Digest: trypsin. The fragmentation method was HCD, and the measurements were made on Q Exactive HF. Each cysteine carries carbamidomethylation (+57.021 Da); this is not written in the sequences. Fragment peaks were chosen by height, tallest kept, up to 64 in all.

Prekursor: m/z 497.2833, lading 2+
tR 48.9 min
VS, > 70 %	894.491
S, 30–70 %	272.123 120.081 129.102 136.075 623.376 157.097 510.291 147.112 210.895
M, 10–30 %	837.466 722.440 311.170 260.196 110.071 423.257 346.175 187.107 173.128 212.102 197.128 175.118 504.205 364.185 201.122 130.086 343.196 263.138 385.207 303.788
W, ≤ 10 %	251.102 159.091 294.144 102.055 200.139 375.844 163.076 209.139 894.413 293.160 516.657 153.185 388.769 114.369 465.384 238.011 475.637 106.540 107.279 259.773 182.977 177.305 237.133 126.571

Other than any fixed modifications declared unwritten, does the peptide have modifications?
None.

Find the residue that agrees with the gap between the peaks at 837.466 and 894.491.
For a gap of 57.025, the match is glycine (G), with residue mass 57.021.

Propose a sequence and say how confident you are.
VGDIIYVSK
ID confidence: secure
Alternatives: none found

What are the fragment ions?
129.102 (a2) | 130.086 (y1-NH3) | 136.075 (immonium Y) | 147.112 (y1) | 157.097 (b2) | 187.107 (int(VS)) | 263.138 (int(YV)) | 272.123 (b3) | 385.207 (b4) | 722.440 (y6) | 837.466 (y7) | 894.491 (y8)

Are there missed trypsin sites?
None.